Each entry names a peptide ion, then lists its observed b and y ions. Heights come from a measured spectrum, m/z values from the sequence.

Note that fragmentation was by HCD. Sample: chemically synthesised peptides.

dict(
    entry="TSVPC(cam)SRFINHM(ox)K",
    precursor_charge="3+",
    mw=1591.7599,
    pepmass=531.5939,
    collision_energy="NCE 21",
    data=[
    (653.3132, 100, "y(10)^2+"),
    (702.8474, 18, "y(11)^2+"),
    (189.0870, 12, "b(2)"),
    (746.3634, 9, "y(12)^2+"),
    (288.1554, 4, "b(3)"),
    (147.1128, 1, "y(1)"),
    (481.2555, 1, "y(7)^2+")
]
)

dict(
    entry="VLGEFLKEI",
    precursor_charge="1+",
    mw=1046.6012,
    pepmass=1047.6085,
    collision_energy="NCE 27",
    data=[
    (916.5139, 100, "b(8)"),
    (389.2395, 51, "y(3)"),
    (546.2922, 47, "b(5)"),
    (659.3763, 40, "b(6)"),
    (787.4713, 27, "b(7)"),
    (502.3235, 20, "y(4)"),
    (835.4560, 18, "y(7)"),
    (399.2238, 17, "b(4)"),
    (649.3920, 14, "y(5)"),
    (948.5400, 8, "y(8)"),
    (778.4345, 4, "y(6)")
]
)

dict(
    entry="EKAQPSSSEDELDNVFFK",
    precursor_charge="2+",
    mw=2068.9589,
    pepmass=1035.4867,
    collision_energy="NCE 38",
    data=[
    (329.1819, 100, "b(3)"),
    (294.1812, 94, "y(2)"),
    (441.2496, 86, "y(3)"),
    (258.1448, 57, "b(2)"),
    (147.1128, 54, "y(1)"),
    (654.3610, 42, "y(5)"),
    (769.3879, 31, "y(6)"),
    (457.2405, 30, "b(4)"),
    (540.3181, 22, "y(4)"),
    (1011.5146, 20, "y(8)"),
    (882.4720, 16, "y(7)"),
    (1188.5015, 14, "b(11)"),
    (1613.7329, 13, "y(14)"),
    (1059.4589, 8, "b(10)"),
    (1429.6482, 7, "y(12)"),
    (1126.5415, 7, "y(9)"),
    (1255.5841, 5, "y(10)")
]
)

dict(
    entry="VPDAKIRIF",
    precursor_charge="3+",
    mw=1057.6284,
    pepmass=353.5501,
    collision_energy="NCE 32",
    data=[
    (862.5145, 100, "y(7)"),
    (747.4875, 97, "y(6)"),
    (548.3555, 92, "y(4)"),
    (676.4504, 39, "y(5)"),
    (435.2714, 27, "y(3)"),
    (480.2873, 27, "y(8)^2+"),
    (374.2474, 18, "y(6)^2+"),
    (431.7609, 17, "y(7)^2+"),
    (166.0863, 14, "y(1)"),
    (338.7289, 9, "y(5)^2+"),
    (279.1703, 4, "y(2)"),
    (312.1554, 3, "b(3)"),
    (197.1284, 1, "b(2)")
]
)

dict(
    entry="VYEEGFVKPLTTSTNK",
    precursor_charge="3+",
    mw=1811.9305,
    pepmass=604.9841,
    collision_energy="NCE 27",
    data=[
    (775.9067, 100, "y(14)^2+"),
    (857.4384, 44, "y(15)^2+"),
    (711.3854, 30, "y(13)^2+"),
    (263.1390, 29, "b(2)"),
    (646.8641, 25, "y(12)^2+"),
    (861.4677, 19, "y(8)"),
    (776.8983, 16, "b(14)^2+"),
    (431.2375, 8, "y(8)^2+"),
    (392.1816, 6, "b(3)"),
    (495.2849, 5, "y(9)^2+"),
    (651.3308, 5, "y(6)"),
    (989.5626, 4, "y(9)"),
    (618.3533, 4, "y(11)^2+"),
    (550.2831, 3, "y(5)"),
    (725.3141, 3, "b(6)"),
    (449.2354, 2, "y(4)"),
    (261.1557, 2, "y(2)"),
    (544.8192, 2, "y(10)^2+"),
    (1088.6310, 2, "y(10)"),
    (521.2242, 2, "b(4)"),
    (147.1128, 2, "y(1)"),
    (362.2034, 2, "y(3)"),
    (764.4149, 2, "y(7)"),
    (824.3825, 1, "b(7)"),
    (578.2457, 1, "b(5)"),
    (326.1690, 1, "y(6)^2+"),
    (1292.7208, 1, "y(12)"),
    (275.6452, 1, "y(5)^2+"),
    (952.4775, 1, "b(8)"),
    (476.7424, 1, "b(8)^2+"),
    (525.2687, 1, "b(9)^2+"),
    (1235.6995, 1, "y(11)"),
    (1421.7634, 1, "y(13)"),
    (1162.6143, 1, "b(10)")
]
)

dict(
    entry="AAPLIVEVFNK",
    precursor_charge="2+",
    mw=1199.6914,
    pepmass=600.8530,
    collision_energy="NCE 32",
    data=[
    (848.4876, 100, "y(7)"),
    (529.8159, 82, "y(9)^2+"),
    (735.4036, 78, "y(6)"),
    (961.5717, 33, "y(8)"),
    (636.3351, 30, "y(5)"),
    (408.2242, 24, "y(3)"),
    (507.2926, 19, "y(4)"),
    (261.1557, 19, "y(2)"),
    (1058.6245, 15, "y(9)"),
    (240.1343, 15, "b(3)"),
    (353.2183, 13, "b(4)"),
    (143.0815, 8, "b(2)"),
    (147.1128, 6, "y(1)"),
    (466.3024, 5, "b(5)"),
    (565.3344, 2, "y(10)^2+"),
    (694.4134, 1, "b(7)"),
    (481.2895, 1, "y(8)^2+"),
    (424.7475, 1, "y(7)^2+"),
    (368.2054, 1, "y(6)^2+"),
    (793.4818, 1, "b(8)")
]
)